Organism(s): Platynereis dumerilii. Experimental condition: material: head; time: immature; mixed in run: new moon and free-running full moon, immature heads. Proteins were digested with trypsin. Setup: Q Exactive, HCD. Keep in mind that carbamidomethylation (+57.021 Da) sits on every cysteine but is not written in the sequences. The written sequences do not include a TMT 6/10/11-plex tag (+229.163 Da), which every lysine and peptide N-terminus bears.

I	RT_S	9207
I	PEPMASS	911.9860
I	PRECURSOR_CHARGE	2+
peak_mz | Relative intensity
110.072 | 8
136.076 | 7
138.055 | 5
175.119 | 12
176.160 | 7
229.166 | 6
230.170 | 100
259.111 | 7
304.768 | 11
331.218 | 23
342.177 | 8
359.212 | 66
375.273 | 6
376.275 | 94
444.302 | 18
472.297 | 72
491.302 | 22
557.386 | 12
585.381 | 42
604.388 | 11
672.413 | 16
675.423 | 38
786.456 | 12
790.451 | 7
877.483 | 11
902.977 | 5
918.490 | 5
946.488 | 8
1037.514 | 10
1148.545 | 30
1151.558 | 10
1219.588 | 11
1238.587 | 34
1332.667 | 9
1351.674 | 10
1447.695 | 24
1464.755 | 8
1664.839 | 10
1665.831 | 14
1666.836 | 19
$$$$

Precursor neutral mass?
1821.957 Da, calculated as (m/z − 1.00728) × 2.

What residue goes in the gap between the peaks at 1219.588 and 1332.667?
The spacing comes out at 113.079. That corresponds to leucine or isoleucine (L/I), residue mass 113.084.

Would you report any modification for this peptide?
No reportable modification.

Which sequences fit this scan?
ELISNCSDALDK, 99%

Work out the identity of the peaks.
- y1, 376.275
- y2, 491.302
- y3, 604.388
- y4, 675.423
- y5, 790.451
- y6, 877.483
- y7, 1037.514
- y8, 1151.558
- y9, 1238.587
- y10, 1351.674
- y11, 1464.755
- b1, 359.212
- b2, 472.297
- b3, 585.381
- b4, 672.413
- b5, 786.456
- b6, 946.488
- b8, 1148.545
- b9, 1219.588
- b10, 1332.667
- b11, 1447.695
- a1, 331.218
- a2, 444.302
- a3, 557.386
- a6, 918.490
- precursor-H2O^2, 902.977
- cleaved tag, 230.170

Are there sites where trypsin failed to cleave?
None present.

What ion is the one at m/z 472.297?
It is b2 at m/z 472.297: the first 2 residues (EL), charge 1+.

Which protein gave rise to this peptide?
Heat shock 90 kDa protein (Q2N193), residues 23 to 34.